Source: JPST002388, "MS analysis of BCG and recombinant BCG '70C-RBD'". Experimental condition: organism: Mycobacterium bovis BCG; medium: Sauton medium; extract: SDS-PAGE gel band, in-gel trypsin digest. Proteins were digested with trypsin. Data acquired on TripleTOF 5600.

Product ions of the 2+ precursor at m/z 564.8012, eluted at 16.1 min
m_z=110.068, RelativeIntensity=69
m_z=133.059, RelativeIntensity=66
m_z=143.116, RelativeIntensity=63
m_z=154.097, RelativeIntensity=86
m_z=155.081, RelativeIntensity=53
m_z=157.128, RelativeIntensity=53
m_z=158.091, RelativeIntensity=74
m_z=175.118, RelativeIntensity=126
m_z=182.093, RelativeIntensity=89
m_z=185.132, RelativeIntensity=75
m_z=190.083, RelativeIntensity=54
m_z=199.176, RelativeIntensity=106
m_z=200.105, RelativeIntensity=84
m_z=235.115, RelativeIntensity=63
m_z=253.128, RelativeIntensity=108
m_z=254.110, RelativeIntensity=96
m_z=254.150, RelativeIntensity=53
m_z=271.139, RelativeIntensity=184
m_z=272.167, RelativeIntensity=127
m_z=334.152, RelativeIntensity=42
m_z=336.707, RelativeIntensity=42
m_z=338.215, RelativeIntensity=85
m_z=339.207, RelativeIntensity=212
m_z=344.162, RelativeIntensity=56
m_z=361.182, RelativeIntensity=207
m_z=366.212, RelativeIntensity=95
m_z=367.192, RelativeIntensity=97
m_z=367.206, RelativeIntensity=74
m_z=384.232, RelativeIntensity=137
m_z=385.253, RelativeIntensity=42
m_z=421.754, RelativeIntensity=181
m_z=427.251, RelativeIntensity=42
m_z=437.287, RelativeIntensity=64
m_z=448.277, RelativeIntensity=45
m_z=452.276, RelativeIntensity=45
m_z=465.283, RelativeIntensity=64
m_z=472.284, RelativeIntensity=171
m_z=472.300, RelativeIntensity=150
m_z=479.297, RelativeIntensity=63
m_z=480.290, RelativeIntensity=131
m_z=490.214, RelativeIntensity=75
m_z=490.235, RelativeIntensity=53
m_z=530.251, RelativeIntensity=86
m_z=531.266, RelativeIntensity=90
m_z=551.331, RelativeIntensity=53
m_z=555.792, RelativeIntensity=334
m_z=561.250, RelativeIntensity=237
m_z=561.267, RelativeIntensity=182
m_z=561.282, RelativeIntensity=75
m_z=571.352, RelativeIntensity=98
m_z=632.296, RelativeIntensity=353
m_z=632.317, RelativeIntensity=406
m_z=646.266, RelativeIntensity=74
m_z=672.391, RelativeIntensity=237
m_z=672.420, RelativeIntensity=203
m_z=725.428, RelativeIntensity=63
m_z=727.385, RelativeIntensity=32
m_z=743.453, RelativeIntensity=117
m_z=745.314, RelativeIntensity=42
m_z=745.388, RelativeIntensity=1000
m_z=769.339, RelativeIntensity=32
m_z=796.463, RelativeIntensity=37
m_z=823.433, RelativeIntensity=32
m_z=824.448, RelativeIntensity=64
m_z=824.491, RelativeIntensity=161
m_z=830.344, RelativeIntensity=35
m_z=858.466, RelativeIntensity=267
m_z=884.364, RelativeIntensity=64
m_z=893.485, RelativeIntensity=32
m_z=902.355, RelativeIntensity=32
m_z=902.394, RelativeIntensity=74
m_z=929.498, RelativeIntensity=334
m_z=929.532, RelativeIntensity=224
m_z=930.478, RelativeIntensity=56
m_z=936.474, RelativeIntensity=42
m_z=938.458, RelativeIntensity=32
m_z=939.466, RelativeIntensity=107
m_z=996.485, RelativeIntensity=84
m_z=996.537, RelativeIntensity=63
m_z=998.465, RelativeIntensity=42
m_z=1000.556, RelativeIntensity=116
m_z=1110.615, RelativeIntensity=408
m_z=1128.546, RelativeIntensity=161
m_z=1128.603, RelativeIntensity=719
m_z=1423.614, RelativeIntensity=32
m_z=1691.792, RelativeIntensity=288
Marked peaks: {"175.118": "y1", "361.182": "y3", "490.235": "y4", "561.267": "y5", "632.296": "y6", "745.388": "y7", "858.466": "y8", "929.498": "y9", "1000.556": "y10", "200.105": "b2", "271.139": "b3", "158.091": "y1-NH3", "344.162": "y3-NH3", "727.385": "y7-H2O", "182.093": "b2-H2O", "253.128": "b3-H2O", "254.110": "b3-NH3", "366.212": "b4-H2O", "367.192": "b4-NH3", "479.297": "b5-H2O", "480.290": "b5-NH3", "936.474": "b10-H2O", "555.792": "prec-H2O²⁺", "1128.603": "prec"}
Top candidate: QAAILAAEADR
Estimated confidence: 99%
Chemical formula: C47H81N15O17
Calculated monoisotopic mass: 1127.5935 Da
Observed mass: 1127.588 Da
Order not fixed by the main ion series: A9-D10